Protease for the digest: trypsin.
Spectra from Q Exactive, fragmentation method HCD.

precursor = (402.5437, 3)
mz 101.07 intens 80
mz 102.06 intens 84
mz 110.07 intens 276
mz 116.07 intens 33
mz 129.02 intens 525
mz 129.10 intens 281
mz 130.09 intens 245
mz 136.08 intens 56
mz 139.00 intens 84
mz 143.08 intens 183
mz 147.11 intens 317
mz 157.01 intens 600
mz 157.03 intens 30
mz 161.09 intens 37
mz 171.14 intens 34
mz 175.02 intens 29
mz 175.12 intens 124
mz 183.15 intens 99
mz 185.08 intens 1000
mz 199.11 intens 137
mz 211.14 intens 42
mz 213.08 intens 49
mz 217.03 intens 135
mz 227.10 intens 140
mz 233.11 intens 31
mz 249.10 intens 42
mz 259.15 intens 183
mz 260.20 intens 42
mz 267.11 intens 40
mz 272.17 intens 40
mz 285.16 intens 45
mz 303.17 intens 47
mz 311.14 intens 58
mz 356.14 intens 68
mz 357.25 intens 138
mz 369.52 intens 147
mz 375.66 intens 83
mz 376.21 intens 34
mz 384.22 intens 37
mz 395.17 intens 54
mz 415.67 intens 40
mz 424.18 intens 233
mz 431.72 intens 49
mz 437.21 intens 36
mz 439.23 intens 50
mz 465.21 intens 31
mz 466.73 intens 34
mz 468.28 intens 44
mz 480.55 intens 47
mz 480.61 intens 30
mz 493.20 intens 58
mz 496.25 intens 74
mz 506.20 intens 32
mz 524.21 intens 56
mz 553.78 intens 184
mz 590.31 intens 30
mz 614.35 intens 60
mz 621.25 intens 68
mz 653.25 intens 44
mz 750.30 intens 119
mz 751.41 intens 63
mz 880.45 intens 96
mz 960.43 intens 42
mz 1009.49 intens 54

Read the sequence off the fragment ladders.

For precursor m/z 402.5437 and charge 3+: neutral mass 1204.609 Da.

y ladder from the C-terminus, baseline water + proton = 19.018:
y1 147.11: +128.09 = K
y2 260.20: +113.09 = L/I
y3 357.25: +97.05 = P
y5 614.35: +257.10 = maybe A + W, or E + Q; order not shown
y6 751.41: +137.06 = H
y7 880.45: +129.04 = E
y8 1009.49: +129.04 = E
Beyond the last y ion, up to the whole peptide (MH+): 196.13 = maybe P + V; order not shown

The steps fix [gap 196.13]EEH[gap 257.10]PLK, where a mass stands for residues that they leave open. Mass does not tell L from I, so L stands for either.

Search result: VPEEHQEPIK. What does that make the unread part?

VP accounts for the 196.13 gap (calc. 196.121).
QE accounts for the 257.10 gap (calc. 257.101).
Total: 1204.609 Da calculated, 1204.609 Da from the precursor.

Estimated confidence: 99%
Identified fragments: 101.07 -> Imm-Q, 102.06 -> Imm-E, 110.07 -> Imm-H, 129.10 -> y1-H2O+, 130.09 -> y1-NH3+, 147.11 -> y1+, 260.20 -> y2+, 356.14 -> internal-PEE, 357.25 -> y3+, 369.52 -> y9+++, 376.21 -> y6++, 395.17 -> internal-EHQ, 431.72 -> y7-H2O++, 465.21 -> b8-NH3++, 468.28 -> y4-H2O+, 493.20 -> internal-PEEH, 496.25 -> y8-H2O++, 524.21 -> internal-EEHQ, 553.78 -> y9++, 614.35 -> y5+, 750.30 -> internal-PEEHQE, 751.41 -> y6+, 880.45 -> y7+, 1009.49 -> y8+